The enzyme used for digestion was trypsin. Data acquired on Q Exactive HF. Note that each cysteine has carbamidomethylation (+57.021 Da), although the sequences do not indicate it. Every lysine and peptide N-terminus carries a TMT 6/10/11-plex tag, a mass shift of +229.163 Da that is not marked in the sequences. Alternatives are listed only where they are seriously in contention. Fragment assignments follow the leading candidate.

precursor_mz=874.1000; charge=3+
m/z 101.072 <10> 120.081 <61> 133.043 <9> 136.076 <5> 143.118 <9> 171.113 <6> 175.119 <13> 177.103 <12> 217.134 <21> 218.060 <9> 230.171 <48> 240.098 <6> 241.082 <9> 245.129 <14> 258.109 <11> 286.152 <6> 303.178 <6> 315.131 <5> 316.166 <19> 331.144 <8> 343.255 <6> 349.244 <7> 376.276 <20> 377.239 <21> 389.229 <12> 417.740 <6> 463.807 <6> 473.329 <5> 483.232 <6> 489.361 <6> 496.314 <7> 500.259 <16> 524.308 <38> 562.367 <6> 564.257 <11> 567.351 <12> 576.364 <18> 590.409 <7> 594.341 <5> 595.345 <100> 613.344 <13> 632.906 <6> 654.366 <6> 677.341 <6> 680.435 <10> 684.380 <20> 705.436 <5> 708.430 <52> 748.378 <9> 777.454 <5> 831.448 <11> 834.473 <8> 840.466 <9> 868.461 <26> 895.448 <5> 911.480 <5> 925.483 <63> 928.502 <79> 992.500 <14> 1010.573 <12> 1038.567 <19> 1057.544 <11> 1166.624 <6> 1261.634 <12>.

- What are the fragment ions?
  175.119 [y1 +R] | 303.178 [y2 +Q] | 564.257 [y4 +NM[+15.9949]] | 677.341 [y5 +I] | 748.378 [y6 +A] | 895.448 [y7 +F] | 992.500 [y8 +P] | 377.239 [b1 +F] | 524.308 [b2 +F] | 595.345 [b3 +A] | 708.430 [b4 +I] | 868.461 [b5 +C] | 925.483 [b6 +G] | 1038.567 [b7 +L] | 1166.624 [b8 +Q] | 286.152 [y2-NH3] | 500.259 [y4-CH4SO] | 613.344 [y5-CH4SO] | 684.380 [y6-CH4SO] | 831.448 [y7-CH4SO] | 928.502 [y8-CH4SO] | 1057.544 [y9-CH4SO] | 1261.634 [y11-CH4SO] | 349.244 [a1] | 496.314 [a2] | 567.351 [a3] | 680.435 [a4] | 840.466 [a5] | 1010.573 [a7] | 143.118 [int GL-CO] | 171.113 [int GL] | 217.134 [int PF-CO] | 218.060 [int CG] | 240.098 [int QE-H2O] | 245.129 [int PF] | 258.109 [int QE] | 315.131 [int QEG] | 316.166 [int PFA] | 331.144 [int ICG] | 101.072 [imm. Q] | 120.081 [imm. F] | 133.043 [imm. C(cam)] | 230.171 [whole tag]

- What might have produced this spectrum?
  1. FFAICGLQEGFEPFAINM[+15.9949]QR (99%)

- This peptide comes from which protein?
  Ryanodine receptor 1 (Ryr1, E9PZQ0), residues 1214 to 1233.

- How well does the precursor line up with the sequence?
  Computed m/z 874.1012, giving -1.3 ppm error.

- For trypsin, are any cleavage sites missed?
  None present.